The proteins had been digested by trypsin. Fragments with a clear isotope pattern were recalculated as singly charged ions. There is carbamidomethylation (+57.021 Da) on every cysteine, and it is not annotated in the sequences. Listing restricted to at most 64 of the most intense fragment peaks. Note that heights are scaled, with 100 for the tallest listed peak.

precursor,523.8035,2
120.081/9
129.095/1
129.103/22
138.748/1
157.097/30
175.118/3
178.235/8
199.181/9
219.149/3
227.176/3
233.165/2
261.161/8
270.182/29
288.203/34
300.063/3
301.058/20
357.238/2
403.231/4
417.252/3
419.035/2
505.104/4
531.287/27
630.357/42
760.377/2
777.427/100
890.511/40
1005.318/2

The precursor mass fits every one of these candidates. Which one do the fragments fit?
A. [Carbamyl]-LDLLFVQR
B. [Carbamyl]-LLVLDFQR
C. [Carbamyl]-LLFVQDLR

[Carbamyl]-LLFVQDLR, choice C. Matched b and y ions: 3 for A, 5 for B and 10 for C.

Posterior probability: 85%
Marked peaks: y1 = 175.118, y2 = 288.203, y3 = 403.231, y4 = 531.287, y5 = 630.357, y6 = 777.427, y7 = 890.511, b1 = 157.097, b2 = 270.182, b3 = 417.252, a1 = 129.103, LF-CO internal = 233.165, LF internal = 261.161, immonium F = 120.081